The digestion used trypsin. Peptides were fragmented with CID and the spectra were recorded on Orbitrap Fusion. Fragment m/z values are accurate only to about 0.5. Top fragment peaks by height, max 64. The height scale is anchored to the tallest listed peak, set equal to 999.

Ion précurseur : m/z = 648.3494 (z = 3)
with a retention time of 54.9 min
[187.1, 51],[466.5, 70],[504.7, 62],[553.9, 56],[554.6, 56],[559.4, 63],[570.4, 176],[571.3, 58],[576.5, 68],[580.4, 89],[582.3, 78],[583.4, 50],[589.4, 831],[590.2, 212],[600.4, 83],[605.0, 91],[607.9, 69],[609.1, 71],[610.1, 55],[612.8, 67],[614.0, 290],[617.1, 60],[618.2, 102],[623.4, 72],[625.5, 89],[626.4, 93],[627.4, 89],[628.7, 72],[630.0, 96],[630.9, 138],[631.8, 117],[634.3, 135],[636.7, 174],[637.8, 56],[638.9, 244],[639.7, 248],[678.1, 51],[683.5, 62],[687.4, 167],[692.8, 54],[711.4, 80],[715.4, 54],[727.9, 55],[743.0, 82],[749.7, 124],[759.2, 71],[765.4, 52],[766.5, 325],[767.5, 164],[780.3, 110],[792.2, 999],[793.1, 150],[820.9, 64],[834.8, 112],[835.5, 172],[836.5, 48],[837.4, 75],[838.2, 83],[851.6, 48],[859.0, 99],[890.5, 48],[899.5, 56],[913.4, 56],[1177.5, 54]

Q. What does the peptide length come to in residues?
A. The peptide has 18 residues.

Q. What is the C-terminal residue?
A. Residue: arginine (R).

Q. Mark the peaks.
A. y6 (780.3); y7 (837.4); y10 (1177.5); y10(2+) (589.4); y11(2+) (638.9); y12(2+) (687.4); y16(2+) (851.6); b6 (570.4); b8 (766.5); b11(2+) (553.9); b12(2+) (582.3); b13(2+) (630.9); b16(2+) (834.8); y10-18(2+) (580.4); y11-18(2+) (630.0); b6 iso1 (571.3); b8 iso1 (767.5)

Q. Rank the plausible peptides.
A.
- LKSAGLPVPDQGPEFMTR (0.99)

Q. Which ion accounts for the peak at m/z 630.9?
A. Peak at m/z 630.9, assigned b13(2+): the first 13 residues (LKSAGLPVPDQGP), charge 2+.

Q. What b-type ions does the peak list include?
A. b6, b8, b11, b12, b13 and b16.

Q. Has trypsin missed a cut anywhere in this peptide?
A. The chain stayed uncut after K2, which makes 1.

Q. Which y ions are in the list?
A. y6, y7, y10, y11, y12 and y16.